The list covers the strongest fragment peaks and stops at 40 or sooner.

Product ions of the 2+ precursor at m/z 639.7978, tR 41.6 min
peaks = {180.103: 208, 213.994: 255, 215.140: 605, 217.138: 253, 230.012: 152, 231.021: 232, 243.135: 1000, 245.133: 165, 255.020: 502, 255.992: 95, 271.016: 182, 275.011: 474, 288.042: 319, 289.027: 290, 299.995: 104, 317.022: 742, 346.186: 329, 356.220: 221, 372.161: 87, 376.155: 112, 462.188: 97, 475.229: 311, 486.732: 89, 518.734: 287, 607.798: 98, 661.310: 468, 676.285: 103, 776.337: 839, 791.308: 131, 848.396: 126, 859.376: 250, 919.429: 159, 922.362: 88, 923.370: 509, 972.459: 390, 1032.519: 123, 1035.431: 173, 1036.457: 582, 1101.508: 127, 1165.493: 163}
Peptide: IELM(+15.99)DWEGNR
Reliability: secure
Alternatives: none
Mods: oxidation on M4
Formula: C54H83N15O19S
Error: +7.8 ppm
Bond coverage: 7 of 9
From protein: Angiopoietin-1 (ANGPT1, Q15389)
Location: 375-384
Taxon: Homo sapiens
Precursor neutral mass: 1277.581 Da
Fragment annotation: {"346.186": "y3", "475.229": "y4", "661.310": "y5", "776.337": "y6", "923.370": "y7", "462.188": "y7++", "1036.457": "y8", "518.734": "y8++", "1165.493": "y9", "243.135": "b2", "356.220": "b3", "859.376": "y7-CH4SO", "972.459": "y8-CH4SO", "486.732": "y8-CH4SO++", "1101.508": "y9-CH4SO", "215.140": "a2", "607.798": "parent-CH4SO++", "376.155": "internal LM(+15.99)D"}

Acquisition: In terms of species, the sample is from Homo sapiens. enzyme=trypsin. Peptides were fragmented with HCD.